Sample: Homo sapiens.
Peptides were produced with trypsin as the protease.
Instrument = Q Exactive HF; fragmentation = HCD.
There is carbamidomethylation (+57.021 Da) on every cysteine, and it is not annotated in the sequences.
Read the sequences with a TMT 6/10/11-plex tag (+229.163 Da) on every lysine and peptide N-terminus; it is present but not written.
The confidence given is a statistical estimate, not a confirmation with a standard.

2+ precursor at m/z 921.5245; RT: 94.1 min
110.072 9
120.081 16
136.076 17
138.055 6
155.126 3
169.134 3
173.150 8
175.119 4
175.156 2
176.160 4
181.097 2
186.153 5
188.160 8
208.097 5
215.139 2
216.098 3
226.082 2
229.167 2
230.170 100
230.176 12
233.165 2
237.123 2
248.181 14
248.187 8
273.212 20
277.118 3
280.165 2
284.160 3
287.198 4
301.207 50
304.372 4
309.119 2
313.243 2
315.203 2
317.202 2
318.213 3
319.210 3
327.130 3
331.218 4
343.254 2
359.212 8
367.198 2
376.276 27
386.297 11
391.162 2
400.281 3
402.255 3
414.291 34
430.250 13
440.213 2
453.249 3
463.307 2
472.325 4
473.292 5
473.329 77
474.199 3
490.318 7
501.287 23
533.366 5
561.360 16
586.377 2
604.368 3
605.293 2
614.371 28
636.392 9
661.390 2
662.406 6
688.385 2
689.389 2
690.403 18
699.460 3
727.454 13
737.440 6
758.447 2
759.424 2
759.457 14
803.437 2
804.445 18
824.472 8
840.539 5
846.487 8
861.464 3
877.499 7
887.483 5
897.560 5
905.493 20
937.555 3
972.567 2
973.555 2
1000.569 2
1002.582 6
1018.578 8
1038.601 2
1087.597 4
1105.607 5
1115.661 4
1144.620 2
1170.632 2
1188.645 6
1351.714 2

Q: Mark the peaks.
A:
mz,ion
376.28,y1 +K
473.33,y2 +P
636.39,y3 +Y
737.44,y4 +T
824.47,y5 +S
937.56,y6 +L
1038.60,y7 +T
301.21,b1 +A
414.29,b2 +I
561.36,b3 +F
690.40,b4 +E
804.45,b5 +N
905.49,b6 +T
1018.58,b7 +L
1105.61,b8 +S
887.48,b6-H2O
1000.57,b7-H2O
1087.60,b8-H2O
1188.65,b9-H2O
1351.71,b10-H2O
273.21,a1
386.30,a2
533.37,a3
662.41,a4
877.50,a6
215.14,internal TL
216.10,internal NT
277.12,internal FE
391.16,internal FEN
120.08,imm F
136.08,imm Y
230.17,cleaved tag

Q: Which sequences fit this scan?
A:
* AIFENTLSTYPK 0.99